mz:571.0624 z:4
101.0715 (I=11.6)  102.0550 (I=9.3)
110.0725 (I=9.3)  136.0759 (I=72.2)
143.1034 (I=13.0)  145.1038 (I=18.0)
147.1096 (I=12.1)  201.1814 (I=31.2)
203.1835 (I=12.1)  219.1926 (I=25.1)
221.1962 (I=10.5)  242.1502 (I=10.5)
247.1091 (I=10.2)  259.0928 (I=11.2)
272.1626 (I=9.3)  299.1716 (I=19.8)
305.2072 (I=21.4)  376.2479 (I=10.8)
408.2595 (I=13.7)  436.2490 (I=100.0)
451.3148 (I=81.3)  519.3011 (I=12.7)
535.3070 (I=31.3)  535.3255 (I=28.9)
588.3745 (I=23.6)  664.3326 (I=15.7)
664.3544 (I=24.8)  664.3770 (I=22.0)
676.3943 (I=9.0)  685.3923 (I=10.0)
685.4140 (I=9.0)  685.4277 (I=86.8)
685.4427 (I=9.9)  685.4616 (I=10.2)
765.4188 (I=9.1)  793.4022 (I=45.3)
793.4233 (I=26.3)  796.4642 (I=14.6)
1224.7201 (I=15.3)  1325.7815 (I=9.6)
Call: [+304.2054]-MVEEYTGLQIQPHK[+304.2054] - leaning, 65%; else [+304.2054]-MVEEYTGLQLQPHK[+304.2054] - doubtful, 35%
The sequence fits with Ile and with Leu.
Precursor neutral mass: 2280.220 Da
Assignments, assuming the first: 451.31 = y1, 588.37 = y2, 685.43 = y3, 1224.72 = y8, 1325.78 = y9, 436.25 = b1, 535.33 = b2, 664.35 = b3, 793.40 = b4, 796.46 = y4-NH3, 519.30 = y6-NH3^2, 408.26 = a1, 242.15 = int. LQ, 259.09 = int. EE, 299.17 = int. GLQ, 101.07 = imm(Q), 102.06 = imm(E), 110.07 = imm(H), 136.08 = imm(Y)

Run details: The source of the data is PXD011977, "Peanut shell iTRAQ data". The sample was prepared from Arachis hypogaea. Conditions of this sample: run type: fraction series; material: shell; extract: high-pH reversed-phase peptide fraction; itraq channels: mixed treatment conditions. Proteolysis: trypsin. Instrument for these spectra: TripleTOF 5600.